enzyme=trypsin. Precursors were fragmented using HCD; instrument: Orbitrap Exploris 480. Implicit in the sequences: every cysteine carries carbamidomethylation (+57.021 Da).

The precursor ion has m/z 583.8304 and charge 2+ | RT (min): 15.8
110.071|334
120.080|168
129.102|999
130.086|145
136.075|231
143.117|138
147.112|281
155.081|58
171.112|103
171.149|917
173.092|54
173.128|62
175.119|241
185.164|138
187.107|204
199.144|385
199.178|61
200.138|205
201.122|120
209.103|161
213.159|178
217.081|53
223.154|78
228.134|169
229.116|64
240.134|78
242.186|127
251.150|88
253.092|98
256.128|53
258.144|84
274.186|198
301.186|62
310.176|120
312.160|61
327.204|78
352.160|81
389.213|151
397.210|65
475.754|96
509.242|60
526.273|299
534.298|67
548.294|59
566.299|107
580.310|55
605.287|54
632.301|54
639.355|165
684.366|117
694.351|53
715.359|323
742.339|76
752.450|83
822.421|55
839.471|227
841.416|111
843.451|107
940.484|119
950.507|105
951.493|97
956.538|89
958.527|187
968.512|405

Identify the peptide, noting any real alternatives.
VVESIIHNQK, probability 99%

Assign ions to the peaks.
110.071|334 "imm H"
120.080|168 "?"
129.102|999 "y1-H2O"
130.086|145 "y1-NH3"
136.075|231 "?"
143.117|138 "?"
147.112|281 "y1"
155.081|58 "?"
171.112|103 "?"
171.149|917 "a2"
173.092|54 "?"
173.128|62 "internal SI-CO"
175.119|241 "?"
185.164|138 "?"
187.107|204 "?"
199.144|385 "b2"
199.178|61 "?"
200.138|205 "?"
201.122|120 "internal SI"
209.103|161 "?"
213.159|178 "?"
217.081|53 "internal ES"
223.154|78 "internal IH-CO"
228.134|169 "?"
229.116|64 "internal VE"
240.134|78 "?"
242.186|127 "?"
251.150|88 "internal IH"
253.092|98 "?"
256.128|53 "?"
258.144|84 "y2-NH3"
274.186|198 "?"
301.186|62 "?"
310.176|120 "b3-H2O"
312.160|61 "?"
327.204|78 "?"
352.160|81 "?"
389.213|151 "y3"
397.210|65 "b4-H2O"
475.754|96 "y8-H2O 2+"
509.242|60 "y4-NH3"
526.273|299 "y4"
534.298|67 "y9 2+"
548.294|59 "?"
566.299|107 "?"
580.310|55 "?"
605.287|54 "?"
632.301|54 "?"
639.355|165 "y5"
684.366|117 "?"
694.351|53 "?"
715.359|323 "?"
742.339|76 "?"
752.450|83 "?"
822.421|55 "?"
839.471|227 "y7"
841.416|111 "?"
843.451|107 "?"
940.484|119 "?"
950.507|105 "y8-H2O"
951.493|97 "y8-NH3"
956.538|89 "?"
958.527|187 "?"
968.512|405 "y8"

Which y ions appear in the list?
y1, y3, y4, y5, y7, y8 and y9.

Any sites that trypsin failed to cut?
Count: 0.